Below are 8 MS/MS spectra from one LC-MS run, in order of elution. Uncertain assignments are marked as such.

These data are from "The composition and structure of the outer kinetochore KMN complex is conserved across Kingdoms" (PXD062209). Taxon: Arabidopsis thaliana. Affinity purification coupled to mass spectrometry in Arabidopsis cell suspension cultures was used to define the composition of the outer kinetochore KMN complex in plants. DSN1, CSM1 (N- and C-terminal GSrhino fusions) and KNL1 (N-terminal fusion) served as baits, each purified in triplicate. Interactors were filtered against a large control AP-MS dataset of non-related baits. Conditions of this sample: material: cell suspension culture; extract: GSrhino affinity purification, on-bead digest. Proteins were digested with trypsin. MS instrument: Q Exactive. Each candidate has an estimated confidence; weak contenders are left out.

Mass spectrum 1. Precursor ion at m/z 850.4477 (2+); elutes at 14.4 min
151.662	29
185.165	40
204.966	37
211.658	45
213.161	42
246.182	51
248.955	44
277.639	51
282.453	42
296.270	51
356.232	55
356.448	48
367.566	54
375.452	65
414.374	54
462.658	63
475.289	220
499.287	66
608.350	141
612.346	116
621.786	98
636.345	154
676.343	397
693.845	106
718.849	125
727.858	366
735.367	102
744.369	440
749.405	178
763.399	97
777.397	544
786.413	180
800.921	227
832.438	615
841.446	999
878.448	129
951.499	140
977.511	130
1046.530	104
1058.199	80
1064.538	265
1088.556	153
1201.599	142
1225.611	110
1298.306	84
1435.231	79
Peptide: VLTNAHSVEHHTQVK (confidence 99%)
Intensity explained: 70%; Cleavages seen: 12 of 14
Peak annotations: [(185.17, "a2"), (213.16, "b2"), (246.18, "y2"), (356.23, "y3-H2O"), (475.29, "y4"), (499.29, "b5"), (608.35, "a6"), (612.35, "y5"), (636.35, "b6"), (693.85, "y12 2+"), (718.85, "b13-H2O 2+"), (727.86, "b13 2+"), (735.37, "y13-H2O 2+"), (744.37, "y13 2+"), (749.41, "y6"), (777.40, "b14 2+"), (800.92, "y14 2+"), (841.45, "prec-H2O 2+"), (878.45, "y7"), (951.50, "b9"), (977.51, "y8"), (1046.53, "y9-H2O"), (1064.54, "y9"), (1088.56, "b10"), (1201.60, "y10"), (1225.61, "b11")]

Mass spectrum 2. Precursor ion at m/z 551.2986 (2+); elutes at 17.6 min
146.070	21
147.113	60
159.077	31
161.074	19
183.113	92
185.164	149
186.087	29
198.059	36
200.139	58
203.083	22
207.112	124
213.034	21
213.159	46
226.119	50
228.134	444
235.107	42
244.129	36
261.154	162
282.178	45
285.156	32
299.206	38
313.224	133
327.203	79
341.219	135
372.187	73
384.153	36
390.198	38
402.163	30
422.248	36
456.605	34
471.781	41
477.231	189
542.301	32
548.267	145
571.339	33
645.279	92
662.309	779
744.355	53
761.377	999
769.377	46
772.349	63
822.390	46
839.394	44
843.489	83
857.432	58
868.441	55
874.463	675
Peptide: AGVIVNASENK (confidence 99%)
Intensity explained: 81%; Cleavages seen: 8 of 10
Peak annotations: [(147.11, "y1"), (159.08, "int(AS)"), (185.16, "int(VI-CO)"), (186.09, "int(NA)"), (200.14, "a3"), (213.16, "int(VI)"), (228.13, "b3"), (244.13, "y2-NH3"), (261.15, "y2"), (285.16, "int(VNA)"), (313.22, "a4"), (327.20, "int(IVN)"), (341.22, "b4"), (372.19, "y3-H2O"), (390.20, "y3"), (402.16, "int(NASE)"), (477.23, "y4"), (548.27, "y5"), (645.28, "y6-NH3"), (662.31, "y6"), (744.36, "y7-NH3"), (761.38, "y7"), (857.43, "y8-NH3"), (874.46, "y8")]

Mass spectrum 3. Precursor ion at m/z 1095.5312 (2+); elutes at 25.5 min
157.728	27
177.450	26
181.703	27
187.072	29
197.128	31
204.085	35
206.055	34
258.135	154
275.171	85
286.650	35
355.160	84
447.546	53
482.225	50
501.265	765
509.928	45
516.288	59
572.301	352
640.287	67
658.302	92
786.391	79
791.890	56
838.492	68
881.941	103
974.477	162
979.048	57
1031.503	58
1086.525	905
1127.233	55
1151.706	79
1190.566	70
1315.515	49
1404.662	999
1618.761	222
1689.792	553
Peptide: ELGEASAKPSEQEYVAPEQK (confidence 90%)
Intensity explained: 77%; Cleavages seen: 5 of 19
Peak annotations: [(187.07, "int(GE)"), (275.17, "y2"), (355.16, "int(PEQ)"), (482.23, "b5-H2O"), (501.27, "y4"), (572.30, "y5"), (640.29, "b7-H2O"), (658.30, "b7"), (786.39, "b8"), (1086.53, "prec-H2O 2+"), (1404.66, "y12"), (1618.76, "b15"), (1689.79, "b16")]

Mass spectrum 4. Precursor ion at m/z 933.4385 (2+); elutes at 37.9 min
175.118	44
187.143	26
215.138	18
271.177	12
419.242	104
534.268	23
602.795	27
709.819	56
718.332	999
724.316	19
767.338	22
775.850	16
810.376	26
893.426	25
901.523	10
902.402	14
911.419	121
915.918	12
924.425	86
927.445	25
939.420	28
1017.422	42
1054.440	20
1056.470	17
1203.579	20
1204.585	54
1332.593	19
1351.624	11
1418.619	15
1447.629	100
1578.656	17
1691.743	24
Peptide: TLTDPQRDEFEDMLR (confidence 99%)
Intensity explained: 83%; Cleavages seen: 10 of 14
Peak annotations: [(175.12, "y1"), (187.14, "a2"), (215.14, "b2"), (271.18, "y2-NH3"), (419.24, "y3"), (534.27, "y4"), (709.82, "y11-NH3 2+"), (718.33, "y11 2+"), (724.32, "b12 2+"), (767.34, "y12-NH3 2+"), (775.85, "y12 2+"), (810.38, "y6"), (924.43, "prec-H2O 2+"), (927.45, "b8"), (939.42, "y7"), (1054.44, "y8"), (1332.59, "b11"), (1418.62, "y11-NH3"), (1447.63, "b12"), (1578.66, "b13"), (1691.74, "b14")]

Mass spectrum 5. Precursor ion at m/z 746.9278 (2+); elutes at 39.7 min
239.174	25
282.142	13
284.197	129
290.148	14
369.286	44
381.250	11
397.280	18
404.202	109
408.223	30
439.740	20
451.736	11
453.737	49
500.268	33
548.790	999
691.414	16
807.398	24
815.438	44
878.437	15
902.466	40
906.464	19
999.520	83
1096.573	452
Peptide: LGLIPPSPGSALSQR (confidence 90%)
Intensity explained: 87%; Cleavages seen: 5 of 14
Peak annotations: [(282.14, "int(PPS)"), (284.20, "b3"), (369.29, "a4"), (381.25, "int(GLIP)"), (397.28, "b4"), (408.22, "y8 2+"), (451.74, "y9 2+"), (500.27, "y10 2+"), (548.79, "y11 2+"), (815.44, "y8"), (902.47, "y9"), (999.52, "y10"), (1096.57, "y11")]

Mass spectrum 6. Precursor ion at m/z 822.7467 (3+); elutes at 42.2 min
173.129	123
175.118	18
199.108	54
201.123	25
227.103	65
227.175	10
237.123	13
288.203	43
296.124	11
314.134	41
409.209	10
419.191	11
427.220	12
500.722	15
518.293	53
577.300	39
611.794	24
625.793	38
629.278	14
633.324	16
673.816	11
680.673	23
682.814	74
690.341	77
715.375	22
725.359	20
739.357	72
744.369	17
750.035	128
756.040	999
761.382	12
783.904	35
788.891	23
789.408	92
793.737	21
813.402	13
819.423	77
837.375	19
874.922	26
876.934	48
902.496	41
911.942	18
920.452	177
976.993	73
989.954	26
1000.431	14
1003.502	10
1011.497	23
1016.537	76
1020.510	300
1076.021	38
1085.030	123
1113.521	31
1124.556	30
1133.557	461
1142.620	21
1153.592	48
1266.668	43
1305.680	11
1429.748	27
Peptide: SLPESLSDAHYLHNLVGDTEIR (confidence 99%)
Intensity explained: 84%; Cleavages seen: 20 of 21
Peak annotations: [(173.13, "a2"), (175.12, "y1"), (199.11, "int(PE-CO)"), (201.12, "b2"), (227.10, "int(PE)"), (288.20, "y2"), (296.12, "int(PES-H2O)"), (314.13, "int(PES)"), (409.21, "b4-H2O"), (427.22, "b4"), (518.29, "y4"), (577.30, "y10 2+"), (629.28, "int(PESLSD)"), (633.32, "y5"), (690.34, "y6"), (715.38, "y12 2+"), (756.04, "y20 3+"), (783.90, "y13 2+"), (789.41, "y7"), (793.74, "y21 3+"), (819.42, "y14 2+"), (876.93, "y15 2+"), (902.50, "y8"), (911.94, "y16-NH3 2+"), (920.45, "y16 2+"), (976.99, "y17 2+"), (1011.50, "y18-H2O 2+"), (1016.54, "y9"), (1020.51, "y18 2+"), (1076.02, "y19-H2O 2+"), (1085.03, "y19 2+"), (1124.56, "y20-H2O 2+"), (1133.56, "y20 2+"), (1153.59, "y10"), (1266.67, "y11"), (1429.75, "y12")]

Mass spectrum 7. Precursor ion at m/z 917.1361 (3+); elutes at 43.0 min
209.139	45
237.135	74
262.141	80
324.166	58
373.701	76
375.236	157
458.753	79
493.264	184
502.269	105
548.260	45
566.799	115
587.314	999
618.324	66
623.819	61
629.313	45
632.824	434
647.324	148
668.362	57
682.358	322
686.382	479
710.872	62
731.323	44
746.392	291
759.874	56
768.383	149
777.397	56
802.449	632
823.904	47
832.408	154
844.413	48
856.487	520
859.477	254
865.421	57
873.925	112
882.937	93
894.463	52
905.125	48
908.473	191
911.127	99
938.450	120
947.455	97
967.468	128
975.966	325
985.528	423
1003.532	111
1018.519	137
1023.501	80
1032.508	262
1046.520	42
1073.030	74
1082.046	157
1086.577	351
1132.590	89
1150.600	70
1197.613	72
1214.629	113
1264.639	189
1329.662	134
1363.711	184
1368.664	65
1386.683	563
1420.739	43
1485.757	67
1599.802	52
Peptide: HVSHSVVLGSFNVGDQTEGIVPDLSR (confidence 99%)
Intensity explained: 84%; Cleavages seen: 20 of 25
Peak annotations: [(209.14, "a2"), (237.14, "b2"), (324.17, "b3"), (373.70, "b7 2+"), (375.24, "y3"), (458.75, "b9 2+"), (493.26, "y9 2+"), (502.27, "b10 2+"), (548.26, "b5"), (566.80, "b11-H2O 2+"), (587.31, "y5"), (623.82, "b12-H2O 2+"), (629.31, "b6-H2O"), (632.82, "b12 2+"), (647.32, "b6"), (682.36, "b13 2+"), (686.38, "y6"), (710.87, "b14 2+"), (746.39, "b7"), (759.87, "b15-NH3 2+"), (768.38, "b15 2+"), (823.90, "b16-NH3 2+"), (832.41, "b16 2+"), (856.49, "y8"), (859.48, "b8"), (865.42, "y16-NH3 2+"), (882.94, "b17 2+"), (911.13, "prec-H2O 3+"), (938.45, "b18-H2O 2+"), (947.46, "b18 2+"), (975.97, "b19 2+"), (985.53, "y9"), (1003.53, "b10"), (1023.50, "b20-H2O 2+"), (1032.51, "b20 2+"), (1073.03, "b21-H2O 2+"), (1082.05, "b21 2+"), (1086.58, "y10"), (1132.59, "b11-H2O"), (1150.60, "b11"), (1197.61, "y11-NH3"), (1214.63, "y11"), (1264.64, "b12"), (1329.66, "y12"), (1363.71, "b13"), (1368.66, "y13-H2O"), (1386.68, "y13"), (1420.74, "b14"), (1485.76, "y14"), (1599.80, "y15")]

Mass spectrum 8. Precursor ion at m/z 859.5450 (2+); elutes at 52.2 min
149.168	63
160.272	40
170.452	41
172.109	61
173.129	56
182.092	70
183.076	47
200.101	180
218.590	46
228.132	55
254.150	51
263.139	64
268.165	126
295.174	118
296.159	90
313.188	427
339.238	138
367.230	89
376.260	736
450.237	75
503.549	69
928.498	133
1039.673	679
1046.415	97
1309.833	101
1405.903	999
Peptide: QALPGLVPLLLETLLK (confidence 60%)
Peak annotations: [(172.11, "a2"), (182.09, "b2-H2O"), (183.08, "b2-NH3"), (200.10, "b2"), (268.17, "int(LPG)"), (295.17, "b3-H2O"), (296.16, "b3-NH3"), (313.19, "b3"), (450.24, "b5-NH3"), (1039.67, "y9"), (1405.90, "y13")]